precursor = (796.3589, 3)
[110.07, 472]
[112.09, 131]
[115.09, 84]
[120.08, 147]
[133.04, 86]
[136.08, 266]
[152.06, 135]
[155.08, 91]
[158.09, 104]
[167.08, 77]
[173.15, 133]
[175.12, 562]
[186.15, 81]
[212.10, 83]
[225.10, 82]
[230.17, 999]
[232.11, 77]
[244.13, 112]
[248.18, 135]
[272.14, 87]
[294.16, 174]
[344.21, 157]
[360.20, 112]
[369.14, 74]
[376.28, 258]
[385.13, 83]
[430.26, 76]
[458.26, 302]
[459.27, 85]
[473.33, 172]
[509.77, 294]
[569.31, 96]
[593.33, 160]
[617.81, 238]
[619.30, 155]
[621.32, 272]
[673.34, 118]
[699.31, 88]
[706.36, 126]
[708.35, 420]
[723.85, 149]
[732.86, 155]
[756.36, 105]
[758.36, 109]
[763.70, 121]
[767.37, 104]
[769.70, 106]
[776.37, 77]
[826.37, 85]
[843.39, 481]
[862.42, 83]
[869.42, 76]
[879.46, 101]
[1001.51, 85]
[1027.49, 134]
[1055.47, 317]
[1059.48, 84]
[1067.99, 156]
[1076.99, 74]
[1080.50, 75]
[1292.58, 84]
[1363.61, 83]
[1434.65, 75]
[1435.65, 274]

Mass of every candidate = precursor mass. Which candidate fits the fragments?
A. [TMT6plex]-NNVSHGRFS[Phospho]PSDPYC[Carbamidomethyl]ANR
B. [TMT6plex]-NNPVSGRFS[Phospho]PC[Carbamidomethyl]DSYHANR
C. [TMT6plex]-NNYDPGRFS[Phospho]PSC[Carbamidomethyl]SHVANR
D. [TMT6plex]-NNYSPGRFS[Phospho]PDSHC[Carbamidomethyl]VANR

Answer: D ([TMT6plex]-NNYSPGRFS[Phospho]PDSHC[Carbamidomethyl]VANR). A count of matched b and y ions gives 4 for A, 4 for B, 9 for C and 13 for D.

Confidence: 99%
Ion assignments:
| m/z | ion |
|---|---|
| 175.12 | y1 +R |
| 360.20 | y3 +AN |
| 459.27 | y4 +V |
| 619.30 | y5 +C[Carbamidomethyl] |
| 756.36 | y6 +H |
| 843.39 | y7 +S |
| 1055.47 | y9 +PD |
| 344.21 | b1 +[TMT6plex]-N |
| 458.26 | b2 +N |
| 621.32 | b3 +Y |
| 708.35 | b4 +S |
| 862.42 | b6 +PG |
| 509.77 | b7++ +R |
| 158.09 | y1-NH3 |
| 272.14 | y2-NH3 |
| 1001.51 | b7-NH3 |
| 617.81 | b9-H3PO4++ |
| 723.85 | b11-H3PO4++ |
| 767.37 | b12-H3PO4++ |
| 430.26 | a2 |
| 593.33 | a3 |
| 763.70 | p-H3PO4+++ |
| 155.08 | int PG |
| 225.10 | int SH |
| 385.13 | int SHC[Carbamidomethyl] |
| 110.07 | immonium H |
| 112.09 | immonium R-NH3 |
| 120.08 | immonium F |
| 133.04 | immonium C(cam) |
| 136.08 | immonium Y |
| 230.17 | whole tag |